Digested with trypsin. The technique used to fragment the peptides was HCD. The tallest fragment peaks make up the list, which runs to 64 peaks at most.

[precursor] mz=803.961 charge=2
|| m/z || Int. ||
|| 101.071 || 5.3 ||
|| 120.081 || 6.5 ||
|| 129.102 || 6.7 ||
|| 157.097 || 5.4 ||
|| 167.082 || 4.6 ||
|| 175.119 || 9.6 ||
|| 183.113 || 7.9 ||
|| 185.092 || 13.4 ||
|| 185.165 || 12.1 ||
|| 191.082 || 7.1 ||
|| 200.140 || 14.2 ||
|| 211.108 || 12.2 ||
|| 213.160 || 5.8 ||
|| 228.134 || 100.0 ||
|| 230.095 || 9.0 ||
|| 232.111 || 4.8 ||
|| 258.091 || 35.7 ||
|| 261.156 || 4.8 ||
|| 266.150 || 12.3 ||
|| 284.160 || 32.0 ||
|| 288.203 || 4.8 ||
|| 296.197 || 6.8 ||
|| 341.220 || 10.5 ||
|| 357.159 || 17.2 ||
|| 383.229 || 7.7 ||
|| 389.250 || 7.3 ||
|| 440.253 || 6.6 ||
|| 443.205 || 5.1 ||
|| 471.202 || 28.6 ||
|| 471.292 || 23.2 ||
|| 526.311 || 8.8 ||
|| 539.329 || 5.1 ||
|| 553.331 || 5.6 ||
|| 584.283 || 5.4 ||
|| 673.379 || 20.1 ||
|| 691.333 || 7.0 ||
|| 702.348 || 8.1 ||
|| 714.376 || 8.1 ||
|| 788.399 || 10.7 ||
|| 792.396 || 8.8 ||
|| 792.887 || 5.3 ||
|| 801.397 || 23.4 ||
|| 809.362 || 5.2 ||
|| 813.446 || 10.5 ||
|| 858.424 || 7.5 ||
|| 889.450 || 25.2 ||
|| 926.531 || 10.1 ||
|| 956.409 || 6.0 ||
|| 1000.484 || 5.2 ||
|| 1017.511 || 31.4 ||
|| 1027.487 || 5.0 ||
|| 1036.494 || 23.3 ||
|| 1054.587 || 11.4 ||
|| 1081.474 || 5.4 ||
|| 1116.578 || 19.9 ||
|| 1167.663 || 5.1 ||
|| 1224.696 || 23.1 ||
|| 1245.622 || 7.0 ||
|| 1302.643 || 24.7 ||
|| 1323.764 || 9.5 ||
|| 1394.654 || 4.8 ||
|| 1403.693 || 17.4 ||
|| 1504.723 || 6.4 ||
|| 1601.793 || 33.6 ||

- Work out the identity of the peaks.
  261.156,y3 +GGK
471.292,y5 +PL
714.376,y7 +NE
813.446,y8 +V
926.531,y9 +I
1054.587,y10 +Q
1167.663,y11 +I
1224.696,y12 +G
1323.764,y13 +V
185.092,b2 +SP
284.160,b3 +V
383.229,b4 +V
440.253,b5 +G
553.331,b6 +I
129.102,y1-H2O
167.082,b2-H2O
266.150,b3-H2O
157.097,a2
228.134,internal LGG
296.197,internal PVV
341.220,internal QIV
101.071,imm. Q

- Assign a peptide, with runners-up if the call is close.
  SPVVGIQIVNEPLGGK
Assignment confidence: confident, 99%
Also possible: nothing close

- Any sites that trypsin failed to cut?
  The peptide contains none.

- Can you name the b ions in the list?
  b2, b3, b4, b5 and b6.

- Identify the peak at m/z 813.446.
  That peak, m/z 813.446, is y8: the last 8 residues (VNEPLGGK), charge 1+.

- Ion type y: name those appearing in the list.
  y3, y5, y7, y8, y9, y10, y11, y12 and y13.